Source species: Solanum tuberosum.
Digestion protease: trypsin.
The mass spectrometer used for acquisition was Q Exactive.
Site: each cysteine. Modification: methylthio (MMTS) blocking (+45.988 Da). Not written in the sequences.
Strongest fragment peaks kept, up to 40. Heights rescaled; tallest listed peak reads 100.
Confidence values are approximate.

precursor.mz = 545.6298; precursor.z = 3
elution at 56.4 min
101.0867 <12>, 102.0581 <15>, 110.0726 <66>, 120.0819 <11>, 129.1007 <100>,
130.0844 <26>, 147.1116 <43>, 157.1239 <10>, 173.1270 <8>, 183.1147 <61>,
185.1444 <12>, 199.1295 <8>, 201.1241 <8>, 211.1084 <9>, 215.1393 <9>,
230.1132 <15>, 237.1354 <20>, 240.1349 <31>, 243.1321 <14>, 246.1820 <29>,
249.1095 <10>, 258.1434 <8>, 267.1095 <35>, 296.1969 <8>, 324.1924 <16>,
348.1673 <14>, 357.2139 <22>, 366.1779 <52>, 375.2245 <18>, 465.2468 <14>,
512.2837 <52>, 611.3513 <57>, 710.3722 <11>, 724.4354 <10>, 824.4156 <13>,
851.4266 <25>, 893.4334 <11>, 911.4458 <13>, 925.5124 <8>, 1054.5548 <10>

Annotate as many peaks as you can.
- imm H, 110.07
- y1-NH3, 130.08
- y1, 147.11
- internal SI-CO, 173.13
- a2, 183.11
- internal SI, 201.12
- b2, 211.11
- internal IE-CO, 215.14
- internal VH, 237.14
- internal EK-H2O, 240.13
- internal IE, 243.13
- y2, 246.18
- internal EK, 258.14
- internal HE, 267.11
- a3, 296.20
- b3, 324.19
- internal VHE-H2O, 348.17
- y3-H2O, 357.21
- internal VHE, 366.18
- y3, 375.22
- internal VHEV, 465.25
- y4, 512.28
- y5, 611.35
- b6, 710.37
- y6, 724.44
- b7, 824.42
- b8-H2O, 893.43
- b8, 911.45
- y8, 925.51
- y9, 1054.55

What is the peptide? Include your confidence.
* (pyro)-QVIEKENSIVHEVK (0.99)

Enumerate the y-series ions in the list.
y1, y2, y3, y4, y5, y6, y8 and y9.